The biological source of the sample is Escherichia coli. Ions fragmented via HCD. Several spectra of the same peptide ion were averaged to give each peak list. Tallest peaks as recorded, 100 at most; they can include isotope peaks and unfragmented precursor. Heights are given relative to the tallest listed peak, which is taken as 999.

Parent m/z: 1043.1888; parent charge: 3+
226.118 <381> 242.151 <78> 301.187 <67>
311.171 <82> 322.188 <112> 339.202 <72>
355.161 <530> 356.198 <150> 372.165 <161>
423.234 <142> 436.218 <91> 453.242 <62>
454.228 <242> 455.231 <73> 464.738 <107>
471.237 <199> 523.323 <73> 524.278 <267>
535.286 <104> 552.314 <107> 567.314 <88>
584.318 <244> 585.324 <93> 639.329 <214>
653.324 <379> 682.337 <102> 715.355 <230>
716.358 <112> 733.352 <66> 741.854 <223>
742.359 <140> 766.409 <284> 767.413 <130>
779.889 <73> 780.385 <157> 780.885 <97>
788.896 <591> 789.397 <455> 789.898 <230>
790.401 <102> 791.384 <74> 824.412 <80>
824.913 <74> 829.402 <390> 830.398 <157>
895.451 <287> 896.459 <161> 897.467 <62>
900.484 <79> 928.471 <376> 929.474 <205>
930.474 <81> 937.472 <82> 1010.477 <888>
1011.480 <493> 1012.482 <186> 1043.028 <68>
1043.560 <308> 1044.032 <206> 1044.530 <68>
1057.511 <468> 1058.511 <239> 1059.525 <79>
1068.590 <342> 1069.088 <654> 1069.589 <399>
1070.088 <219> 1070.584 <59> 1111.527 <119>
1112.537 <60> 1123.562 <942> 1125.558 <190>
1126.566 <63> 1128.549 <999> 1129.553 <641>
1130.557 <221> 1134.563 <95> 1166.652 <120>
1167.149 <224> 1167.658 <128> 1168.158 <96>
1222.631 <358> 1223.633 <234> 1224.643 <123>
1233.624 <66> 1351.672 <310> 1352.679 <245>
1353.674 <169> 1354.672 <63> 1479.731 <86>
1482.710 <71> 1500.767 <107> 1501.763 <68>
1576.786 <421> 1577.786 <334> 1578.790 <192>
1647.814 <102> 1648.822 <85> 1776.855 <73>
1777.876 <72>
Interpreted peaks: {"322.188": "y2", "355.161": "PQE internal", "423.234": "y3", "454.228": "PQEV internal", "455.231": "PQEV internal isotope", "524.278": "y4", "567.314": "PQEVI internal", "653.324": "y5", "682.337": "PQEVID internal", "766.409": "y6", "767.413": "y6 isotope", "779.889": "y13-H2O++", "780.385": "y13-NH3++", "780.885": "y13-NH3++ isotope", "788.896": "y13++", "789.397": "y13++ isotope", "789.898": "y13++ 2nd isotope", "790.401": "y13++ 3rd isotope", "824.412": "y14++", "824.913": "y14++ isotope", "895.451": "y7", "896.459": "y7 isotope", "897.467": "y7 2nd isotope", "1010.477": "y8", "1011.480": "y8 isotope", "1012.482": "y8 2nd isotope", "1123.562": "y9", "1125.558": "y19++", "1222.631": "y10", "1223.633": "y10 isotope", "1224.643": "y10 2nd isotope", "1479.731": "y12", "1576.786": "y13", "1577.786": "y13 isotope", "1578.790": "y13 2nd isotope", "1647.814": "y14", "1648.822": "y14 isotope"}
Proposed peptide: LHKAHY(+28.99)VLM(+15.99)NVEAPQEVIDELETTFR, 98%
Molecular formula: C138H215N37O44S | Explained intensity: 45% | Protein: Small ribosomal subunit protein bS6 (rpsF, P02358) | Order taken from the database: L1-V7, L8-E12, Q15-E16, F25-R26